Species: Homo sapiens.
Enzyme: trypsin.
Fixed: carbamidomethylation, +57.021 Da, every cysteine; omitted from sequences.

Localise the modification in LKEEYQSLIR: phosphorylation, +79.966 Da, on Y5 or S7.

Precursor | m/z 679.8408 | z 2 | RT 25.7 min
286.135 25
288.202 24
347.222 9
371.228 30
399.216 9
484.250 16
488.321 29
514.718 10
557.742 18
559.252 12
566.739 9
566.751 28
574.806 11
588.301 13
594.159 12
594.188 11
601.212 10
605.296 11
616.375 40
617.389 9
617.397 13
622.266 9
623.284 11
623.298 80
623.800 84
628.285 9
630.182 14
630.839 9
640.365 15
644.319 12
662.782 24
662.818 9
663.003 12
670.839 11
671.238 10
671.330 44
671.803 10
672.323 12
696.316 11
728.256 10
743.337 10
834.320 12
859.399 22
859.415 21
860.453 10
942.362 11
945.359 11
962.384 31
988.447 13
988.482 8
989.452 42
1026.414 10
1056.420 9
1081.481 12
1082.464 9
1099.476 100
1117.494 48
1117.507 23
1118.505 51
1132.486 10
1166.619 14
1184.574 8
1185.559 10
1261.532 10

site: Y5 | peptide: LKEEY[+79.9663]QSLIR. Judged by y(4) at 488.321 and y(5) at 616.375, the fit is to Y5 and not to S7.

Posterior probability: 99%
Peak annotations:
- y(2), 288.202
- y(4), 488.321
- y(5), 616.375
- y(6), 859.415
- y(7), 988.447
- y(8), 1117.494
- y(8)++, 559.252
- y(9)++, 623.298
- b(3), 371.228
- b(9), 1184.574
- y(8)-H2O, 1099.476
- precursor-H3PO4++, 630.839
- precursor-H2O++, 670.839
- precursor-NH3++, 671.330
- int. EEY[+79.9663]Q, 630.182
- y(9)++ isotope, 623.800
- y(8) isotope, 1118.505